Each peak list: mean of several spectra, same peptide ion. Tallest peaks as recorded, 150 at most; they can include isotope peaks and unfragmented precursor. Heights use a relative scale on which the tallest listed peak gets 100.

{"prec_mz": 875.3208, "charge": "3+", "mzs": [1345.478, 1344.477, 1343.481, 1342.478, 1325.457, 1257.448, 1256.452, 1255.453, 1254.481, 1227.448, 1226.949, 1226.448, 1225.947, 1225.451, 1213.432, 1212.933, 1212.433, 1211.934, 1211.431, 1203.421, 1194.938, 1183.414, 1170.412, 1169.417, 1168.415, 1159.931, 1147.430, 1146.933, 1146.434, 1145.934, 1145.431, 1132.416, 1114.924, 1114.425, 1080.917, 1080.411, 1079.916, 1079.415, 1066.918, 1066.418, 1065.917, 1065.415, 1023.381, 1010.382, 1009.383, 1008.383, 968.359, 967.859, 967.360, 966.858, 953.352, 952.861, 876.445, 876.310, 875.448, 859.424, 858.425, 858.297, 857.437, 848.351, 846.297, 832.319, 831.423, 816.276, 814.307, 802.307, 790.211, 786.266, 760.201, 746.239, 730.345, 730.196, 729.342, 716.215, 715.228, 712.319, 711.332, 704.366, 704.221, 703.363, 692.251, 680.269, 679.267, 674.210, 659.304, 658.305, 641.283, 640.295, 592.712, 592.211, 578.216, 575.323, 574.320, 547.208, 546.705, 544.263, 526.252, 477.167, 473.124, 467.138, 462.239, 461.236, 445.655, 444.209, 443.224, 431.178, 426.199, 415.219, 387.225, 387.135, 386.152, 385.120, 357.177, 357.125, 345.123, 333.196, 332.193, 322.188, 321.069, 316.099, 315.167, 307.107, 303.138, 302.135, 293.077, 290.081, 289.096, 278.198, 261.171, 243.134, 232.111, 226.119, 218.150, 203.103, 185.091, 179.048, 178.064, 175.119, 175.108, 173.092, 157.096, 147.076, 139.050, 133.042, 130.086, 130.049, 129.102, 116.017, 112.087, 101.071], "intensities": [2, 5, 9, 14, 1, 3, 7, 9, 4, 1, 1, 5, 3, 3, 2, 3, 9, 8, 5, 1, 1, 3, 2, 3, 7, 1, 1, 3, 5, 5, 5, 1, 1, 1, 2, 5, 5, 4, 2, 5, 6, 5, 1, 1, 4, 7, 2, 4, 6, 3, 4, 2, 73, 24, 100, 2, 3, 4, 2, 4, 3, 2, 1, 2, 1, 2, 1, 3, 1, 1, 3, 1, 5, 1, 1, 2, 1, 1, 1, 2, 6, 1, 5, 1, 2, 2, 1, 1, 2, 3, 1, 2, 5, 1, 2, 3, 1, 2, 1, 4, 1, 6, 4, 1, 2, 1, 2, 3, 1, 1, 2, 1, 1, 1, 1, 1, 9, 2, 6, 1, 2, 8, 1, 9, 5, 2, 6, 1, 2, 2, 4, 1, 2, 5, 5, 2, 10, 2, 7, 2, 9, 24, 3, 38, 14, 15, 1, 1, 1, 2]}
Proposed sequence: TTC[Carbamidomethyl]C[Carbamidomethyl]RPSC[Carbamidomethyl]C[Carbamidomethyl]VSSC[Carbamidomethyl]C[Carbamidomethyl]RPQC[Carbamidomethyl]C[Carbamidomethyl]Q
Confidence: near certain
Alternatives: n/a
Calculated monoisotopic mass: 2622.9405 Da | Matched intensity: 38%
Fragment assignments:
  101.071 immonium Q
  112.087 immonium R-NH3
  130.049 y1-NH3
  133.042 immonium C(cam)
  147.076 y1
  175.108 a2
  185.091 b2-H2O
  203.103 b2
  289.096 y2-H2O
  290.081 y2-NH3
  307.107 y2
  345.123 b3-H2O
  386.152 PQC[Carbamidomethyl] internal
  467.138 y3
  477.167 C[Carbamidomethyl]C[Carbamidomethyl]R internal
  578.216 TC[Carbamidomethyl]C[Carbamidomethyl]R internal
  592.211 b9++
  592.712 b9++ 13C
  679.267 b5
  680.269 b5 13C
  692.251 y5
  848.351 y6
  966.858 b15++
  967.360 b15++ 13C
  967.859 b15++ 13C2
  968.359 b15++ 13C3
  1008.383 y7
  1009.383 y7 13C
  1010.382 y7 13C2
  1023.381 b8
  1079.415 b17++
  1079.916 b17++ 13C
  1080.411 b17++ 13C2
  1080.917 b17++ 13C3
  1168.415 y8
  1169.417 y8 13C
  1170.412 y8 13C2
  1183.414 b9
  1211.431 y18++
  1211.934 y18++ 13C
  1212.433 y18++ 13C2
  1212.933 y18++ 13C3
  1255.453 y9
  1256.452 y9 13C
  1257.448 y9 13C2
  1325.457 y10-NH3
  1342.478 y10
  1343.481 y10 13C
  1344.477 y10 13C2
  1345.478 y10 13C3

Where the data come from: Source species: Homo sapiens. The method of fragmentation was HCD.